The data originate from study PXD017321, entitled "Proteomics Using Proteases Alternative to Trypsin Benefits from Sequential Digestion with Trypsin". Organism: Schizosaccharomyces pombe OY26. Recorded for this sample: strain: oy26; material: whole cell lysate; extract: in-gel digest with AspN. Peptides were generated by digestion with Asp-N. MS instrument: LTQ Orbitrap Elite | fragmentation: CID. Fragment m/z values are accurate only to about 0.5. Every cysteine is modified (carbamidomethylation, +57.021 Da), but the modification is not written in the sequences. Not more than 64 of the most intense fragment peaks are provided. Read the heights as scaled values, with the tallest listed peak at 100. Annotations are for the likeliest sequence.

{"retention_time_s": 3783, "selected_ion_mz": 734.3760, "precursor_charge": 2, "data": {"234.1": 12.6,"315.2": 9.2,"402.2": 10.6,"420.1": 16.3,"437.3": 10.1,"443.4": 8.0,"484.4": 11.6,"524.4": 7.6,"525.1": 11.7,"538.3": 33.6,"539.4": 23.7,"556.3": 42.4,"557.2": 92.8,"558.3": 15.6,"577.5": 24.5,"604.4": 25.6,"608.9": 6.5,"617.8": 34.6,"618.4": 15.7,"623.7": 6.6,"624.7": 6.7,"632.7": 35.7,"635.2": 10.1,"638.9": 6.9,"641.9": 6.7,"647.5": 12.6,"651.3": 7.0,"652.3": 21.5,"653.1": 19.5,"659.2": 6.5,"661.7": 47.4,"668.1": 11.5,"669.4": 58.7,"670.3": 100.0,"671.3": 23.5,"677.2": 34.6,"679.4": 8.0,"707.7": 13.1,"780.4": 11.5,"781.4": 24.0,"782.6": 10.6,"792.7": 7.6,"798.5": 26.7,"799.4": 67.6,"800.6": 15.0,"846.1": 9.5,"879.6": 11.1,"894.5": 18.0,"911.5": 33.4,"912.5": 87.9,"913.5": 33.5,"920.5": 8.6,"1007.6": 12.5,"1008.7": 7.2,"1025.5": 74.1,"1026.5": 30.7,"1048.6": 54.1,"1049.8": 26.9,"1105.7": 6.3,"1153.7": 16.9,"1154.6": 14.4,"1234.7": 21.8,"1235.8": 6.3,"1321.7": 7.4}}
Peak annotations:
234.1	y2+ +SQ
420.1	y4+ +GE
557.2	y5+ +H
670.3	y6+ +L
799.4	y7+ +E
912.5	y8+ +L
1025.5	y9+ +L
1153.7	y10+ +K
577.5	y10++
677.2	y12++ +AQ
315.2	b3+ +DAQ
443.4	b4+ +K
556.3	b5+ +L
669.4	b6+ +L
798.5	b7+ +E
911.5	b8+ +L
1048.6	b9+ +H
1105.7	b10+ +G
1234.7	b11+ +E
617.8	b11++
1321.7	b12+ +S
402.2	y4-H2O+
1007.6	y9-H2O+
538.3	b5-H2O+
651.3	b6-H2O+
780.4	b7-H2O+
894.5	b8-NH3+
652.3	b6-NH3+ or y6-H2O+
781.4	y7-H2O+ or b7-NH3+
558.3	y5+ 13C
671.3	y6+ 13C
913.5	y8+ 13C
1008.7	y9-H2O+ 13C
1026.5	y9+ 13C
1154.6	y10+ 13C
1235.8	b11+ 13C
Candidate: DAQKLLELHGESQ, very high, 99%
Mods: none | Elemental formula: C62H102N18O23 | Mass error: +0.6 ppm | Backbone bonds with an ion: 11 of 12 | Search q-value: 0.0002 | Measured neutral mass: 1466.737 Da